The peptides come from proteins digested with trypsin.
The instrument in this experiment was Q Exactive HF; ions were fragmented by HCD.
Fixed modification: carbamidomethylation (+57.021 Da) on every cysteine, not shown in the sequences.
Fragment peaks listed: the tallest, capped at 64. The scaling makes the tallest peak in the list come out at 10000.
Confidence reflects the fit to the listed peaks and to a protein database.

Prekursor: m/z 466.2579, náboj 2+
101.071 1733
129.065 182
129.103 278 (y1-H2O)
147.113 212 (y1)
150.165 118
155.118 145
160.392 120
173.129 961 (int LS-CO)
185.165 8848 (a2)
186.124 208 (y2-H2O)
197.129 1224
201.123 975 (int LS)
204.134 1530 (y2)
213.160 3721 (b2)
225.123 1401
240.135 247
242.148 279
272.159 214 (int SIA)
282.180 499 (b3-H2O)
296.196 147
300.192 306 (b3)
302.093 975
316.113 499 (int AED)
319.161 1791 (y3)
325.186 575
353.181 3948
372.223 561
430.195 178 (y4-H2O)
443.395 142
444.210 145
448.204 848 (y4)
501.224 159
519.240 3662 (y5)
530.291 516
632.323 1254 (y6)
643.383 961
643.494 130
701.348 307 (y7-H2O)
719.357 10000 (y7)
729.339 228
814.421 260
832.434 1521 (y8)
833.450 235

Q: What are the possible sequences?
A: VLSIAEDGK [near certain]